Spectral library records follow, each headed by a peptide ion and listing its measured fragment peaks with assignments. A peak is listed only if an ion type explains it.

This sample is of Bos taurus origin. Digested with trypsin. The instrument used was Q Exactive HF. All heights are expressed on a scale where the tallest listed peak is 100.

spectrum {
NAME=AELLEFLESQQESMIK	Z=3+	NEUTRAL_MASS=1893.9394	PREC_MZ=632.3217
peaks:
147.113 = 90 = y1
173.092 = 51 = a2
199.180 = 46 = int(LL-CO)
201.087 = 100 = b2
215.140 = 18 = int(EL-CO)
227.176 = 33 = int(LL)
233.164 = 46 = int(FL-CO)
243.134 = 59 = int(EL)
260.196 = 21 = y2
261.159 = 33 = int(FL)
277.116 = 22 = int(EF)
314.169 = 67 = b3
390.200 = 33 = int(LEF)
427.256 = 21 = b4
478.269 = 47 = y4
556.294 = 23 = b5
607.312 = 54 = y5
703.363 = 41 = b6
718.341 = 21 = y6-NH3
735.367 = 56 = y6
816.450 = 22 = b7
945.500 = 19 = b8
950.451 = 72 = y8
1061.501 = 29 = y9-H2O
1062.489 = 21 = y9-NH3
1079.508 = 47 = y9
}
Confidence in the match: 99%